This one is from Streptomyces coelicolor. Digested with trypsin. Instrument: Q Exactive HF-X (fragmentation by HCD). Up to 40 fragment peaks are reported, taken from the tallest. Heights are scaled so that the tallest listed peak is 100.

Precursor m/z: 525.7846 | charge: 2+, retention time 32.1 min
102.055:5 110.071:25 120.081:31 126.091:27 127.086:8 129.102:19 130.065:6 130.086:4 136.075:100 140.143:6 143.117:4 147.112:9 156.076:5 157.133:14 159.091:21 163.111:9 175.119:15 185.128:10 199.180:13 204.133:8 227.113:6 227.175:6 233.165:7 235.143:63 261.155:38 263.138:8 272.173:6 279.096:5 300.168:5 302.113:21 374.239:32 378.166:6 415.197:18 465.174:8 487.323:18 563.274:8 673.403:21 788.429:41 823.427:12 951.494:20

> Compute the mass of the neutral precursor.
By the relation M = (m/z − 1.00728) × 2, M is 1049.555 Da.

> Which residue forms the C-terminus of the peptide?
Lysine, written K.

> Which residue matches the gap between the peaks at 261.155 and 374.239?
The residue mass of leucine or isoleucine (L/I) is 113.084, which matches the gap of 113.084.

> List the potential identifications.
#1 VYDWLLGGK, high, 99%

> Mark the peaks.
147.112 -> y1+; 204.133 -> y2+; 261.155 -> y3+; 374.239 -> y4+; 487.323 -> y5+; 673.403 -> y6+; 788.429 -> y7+; 951.494 -> y8+; 263.138 -> b2+; 378.166 -> b3+; 129.102 -> y1-H2O+; 130.086 -> y1-NH3+; 235.143 -> a2+; 199.180 -> internal LL-CO; 227.175 -> internal LL; 272.173 -> internal WL-CO; 279.096 -> internal YD; 300.168 -> internal WL; 302.113 -> internal DW; 415.197 -> internal DWL; 465.174 -> internal YDW; 136.075 -> imm. Y; 159.091 -> imm. W

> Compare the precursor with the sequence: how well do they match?
We calculate m/z 525.7846, so the error is +0.1 ppm.

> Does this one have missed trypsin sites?
Zero.